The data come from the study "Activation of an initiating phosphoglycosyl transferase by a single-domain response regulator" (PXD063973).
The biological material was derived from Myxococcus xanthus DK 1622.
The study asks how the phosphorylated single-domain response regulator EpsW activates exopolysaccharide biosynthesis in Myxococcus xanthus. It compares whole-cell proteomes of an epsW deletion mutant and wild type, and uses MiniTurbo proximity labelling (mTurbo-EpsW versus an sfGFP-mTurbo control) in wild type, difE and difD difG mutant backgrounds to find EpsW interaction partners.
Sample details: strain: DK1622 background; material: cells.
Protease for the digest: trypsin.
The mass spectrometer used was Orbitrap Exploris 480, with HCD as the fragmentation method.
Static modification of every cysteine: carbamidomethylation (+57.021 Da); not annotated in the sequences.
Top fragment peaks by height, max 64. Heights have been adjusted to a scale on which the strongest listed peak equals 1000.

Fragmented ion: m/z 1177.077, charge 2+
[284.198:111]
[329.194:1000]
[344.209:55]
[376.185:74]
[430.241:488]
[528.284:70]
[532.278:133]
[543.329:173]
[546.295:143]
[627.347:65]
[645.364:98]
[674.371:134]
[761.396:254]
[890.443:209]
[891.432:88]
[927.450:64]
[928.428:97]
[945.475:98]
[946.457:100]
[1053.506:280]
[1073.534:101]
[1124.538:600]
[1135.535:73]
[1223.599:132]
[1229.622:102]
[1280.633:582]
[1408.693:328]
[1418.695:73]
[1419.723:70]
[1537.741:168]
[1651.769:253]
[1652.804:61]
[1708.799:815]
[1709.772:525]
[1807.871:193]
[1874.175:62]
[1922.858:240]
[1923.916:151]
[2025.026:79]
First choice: LGIFDVGNEQGVAYESMLTPGR (almost certain, 99%)
Molecular formula: C103H161N27O34S | Calculated monoisotopic mass: 2352.1420 Da | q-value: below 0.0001 | From protein: Helicase HerA central domain-containing protein (MXAN_4539, Q1D3R6) | Precursor neutral mass: 2352.139 Da
Peak labels:
[284.198:111] b3
[329.194:1000] y3
[344.209:55] ?
[376.185:74] int. IFD
[430.241:488] y4
[528.284:70] b5-H2O
[532.278:133] ?
[543.329:173] y5
[546.295:143] b5
[627.347:65] b6-H2O
[645.364:98] b6
[674.371:134] y6
[761.396:254] y7
[890.443:209] y8
[891.432:88] ?
[927.450:64] b9-H2O
[928.428:97] b9-NH3
[945.475:98] b9
[946.457:100] ?
[1053.506:280] y9
[1073.534:101] b10
[1124.538:600] y10
[1135.535:73] ?
[1223.599:132] y11
[1229.622:102] b12
[1280.633:582] y12
[1408.693:328] y13
[1418.695:73] ?
[1419.723:70] ?
[1537.741:168] y14
[1651.769:253] y15
[1652.804:61] ?
[1708.799:815] y16
[1709.772:525] ?
[1807.871:193] y17
[1874.175:62] ?
[1922.858:240] ?
[1923.916:151] b18
[2025.026:79] ?